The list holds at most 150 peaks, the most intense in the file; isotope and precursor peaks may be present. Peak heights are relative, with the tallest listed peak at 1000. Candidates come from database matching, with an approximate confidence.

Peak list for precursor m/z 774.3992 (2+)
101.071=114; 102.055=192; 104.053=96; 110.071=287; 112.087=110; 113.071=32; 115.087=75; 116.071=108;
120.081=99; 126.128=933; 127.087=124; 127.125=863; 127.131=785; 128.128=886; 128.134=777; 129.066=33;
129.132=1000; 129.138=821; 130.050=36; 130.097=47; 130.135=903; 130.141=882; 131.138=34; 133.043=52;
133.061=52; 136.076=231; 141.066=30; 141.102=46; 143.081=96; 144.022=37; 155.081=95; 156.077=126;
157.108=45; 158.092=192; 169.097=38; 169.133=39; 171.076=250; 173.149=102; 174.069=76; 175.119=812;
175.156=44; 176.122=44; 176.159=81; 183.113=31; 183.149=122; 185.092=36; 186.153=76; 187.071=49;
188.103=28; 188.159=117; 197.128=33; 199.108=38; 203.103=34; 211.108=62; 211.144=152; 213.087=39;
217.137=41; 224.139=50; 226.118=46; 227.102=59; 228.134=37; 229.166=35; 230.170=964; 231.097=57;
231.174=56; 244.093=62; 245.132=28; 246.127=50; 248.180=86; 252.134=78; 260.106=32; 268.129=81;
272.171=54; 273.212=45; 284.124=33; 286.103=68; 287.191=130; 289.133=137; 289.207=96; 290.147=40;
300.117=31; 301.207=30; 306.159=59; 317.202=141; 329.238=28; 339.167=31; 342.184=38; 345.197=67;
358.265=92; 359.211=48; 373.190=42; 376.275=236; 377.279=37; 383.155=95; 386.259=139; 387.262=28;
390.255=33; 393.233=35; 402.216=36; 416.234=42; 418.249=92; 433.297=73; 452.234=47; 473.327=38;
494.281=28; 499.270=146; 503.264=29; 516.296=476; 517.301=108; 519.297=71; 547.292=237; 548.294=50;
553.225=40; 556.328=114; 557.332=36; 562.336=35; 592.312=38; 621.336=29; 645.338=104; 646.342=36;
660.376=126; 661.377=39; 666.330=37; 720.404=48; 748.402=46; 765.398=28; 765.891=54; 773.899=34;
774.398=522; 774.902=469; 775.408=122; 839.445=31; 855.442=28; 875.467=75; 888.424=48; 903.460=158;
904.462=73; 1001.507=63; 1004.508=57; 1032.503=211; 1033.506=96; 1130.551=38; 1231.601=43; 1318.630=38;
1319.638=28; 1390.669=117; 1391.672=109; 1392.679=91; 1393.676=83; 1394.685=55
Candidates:
- (tmt)-STELNEEPLMR [secure, 99%]
Elemental formula: C62[13C]4H111N16[15N]O23S | Theoretical neutral mass: 1546.7864 Da | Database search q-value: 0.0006 | Organism: Homo sapiens | Precursor neutral mass: 1546.784 Da | Order not fixed by the main ion series: N5-E6, P8-L9
What each peak is:
mz,ion
102.055,immonium E
104.053,immonium M
112.087,immonium R-NH3
126.128,reporter ion
127.125,reporter ion
127.131,reporter ion
128.128,reporter ion
128.134,reporter ion
129.132,reporter ion
129.138,reporter ion
130.135,reporter ion
130.141,reporter ion
131.138,reporter ion
157.108,y1-H2O
158.092,y1-NH3
175.119,y1
176.122,y1 M+1
230.170,whole tag
231.174,whole tag M+1
289.133,y2-NH3
289.207,a1
306.159,y2
317.202,b1
342.184,int. PLM
390.255,a2
402.216,y3-NH3
418.249,b2
499.270,y4-NH3
516.296,y4
517.301,y4 M+1
519.297,a3
547.292,b3
548.294,b3 M+1
645.338,y5
646.342,y5 M+1
660.376,b4
661.377,b4 M+1
765.398,precursor-H2O++
765.891,precursor-NH3++
774.398,precursor++
774.902,precursor++ M+1
775.408,precursor++ M+2
875.467,a6
888.424,y7
903.460,b6
904.462,b6 M+1
1001.507,y8
1004.508,a7
1032.503,b7
1033.506,b7 M+1
1130.551,y9
1231.601,y10

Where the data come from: The origin of the sample is Homo sapiens. The sample: run type: fraction series; material: corneal stroma tissue (surgical lenticule); clinical group: myopia; tmt channels: low myopia (3 pools) and high myopia (3 pools); fraction: fraction 2. The sample was digested using trypsin. For these measurements the instrument was Q Exactive and fragmentation was done by HCD.